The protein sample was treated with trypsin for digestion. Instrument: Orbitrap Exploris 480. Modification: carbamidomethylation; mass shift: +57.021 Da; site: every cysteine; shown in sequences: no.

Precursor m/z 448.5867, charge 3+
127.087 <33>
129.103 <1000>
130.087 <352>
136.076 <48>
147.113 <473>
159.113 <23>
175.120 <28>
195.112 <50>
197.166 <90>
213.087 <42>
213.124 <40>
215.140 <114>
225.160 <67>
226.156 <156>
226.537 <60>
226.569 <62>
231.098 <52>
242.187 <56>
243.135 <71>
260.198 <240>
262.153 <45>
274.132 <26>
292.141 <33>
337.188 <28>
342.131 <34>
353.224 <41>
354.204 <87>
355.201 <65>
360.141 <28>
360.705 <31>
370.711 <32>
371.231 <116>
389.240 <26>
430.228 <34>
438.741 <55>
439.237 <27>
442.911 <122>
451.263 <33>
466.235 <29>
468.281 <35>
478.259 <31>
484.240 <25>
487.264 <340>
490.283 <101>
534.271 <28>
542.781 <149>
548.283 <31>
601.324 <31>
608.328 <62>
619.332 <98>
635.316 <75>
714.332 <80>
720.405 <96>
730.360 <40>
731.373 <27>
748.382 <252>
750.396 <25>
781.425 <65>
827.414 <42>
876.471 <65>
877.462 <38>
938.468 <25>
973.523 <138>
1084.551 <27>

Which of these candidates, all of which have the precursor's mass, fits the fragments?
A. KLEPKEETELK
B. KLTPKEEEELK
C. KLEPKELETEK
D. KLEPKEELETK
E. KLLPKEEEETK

KLEPKEETELK, option A. A count of matched b and y ions gives 15 for A, 8 for B, 11 for C, 12 for D and 3 for E.

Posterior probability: 99%
Ions assigned: y1-H2O = 129.10, y1-NH3 = 130.09, y1 = 147.11, internal ET-H2O = 213.09, internal LE-CO = 215.14, b2-NH3 = 225.16, internal PK = 226.16, internal ET = 231.10, b2 = 242.19, internal LE = 243.14, y2 = 260.20, internal EPK-H2O = 337.19, internal EET-H2O = 342.13, b3-H2O = 353.22, b3-NH3 = 354.20, internal EPK = 355.20, internal EET = 360.14, b3 = 371.23, y3 = 389.24, y7-NH3^2 = 430.23, y7^2 = 438.74, precursor-NH3^3 = 442.91, b4 = 468.28, b8^2 = 478.26, internal EPKE = 484.24, y8^2 = 487.26, b9-NH3^2 = 534.27, b9^2 = 542.78, y5-H2O = 601.32, y10^2 = 608.33, y5 = 619.33, internal PKEETE = 714.33, y6-H2O = 730.36, y7 = 876.47, y8 = 973.52, b9 = 1084.55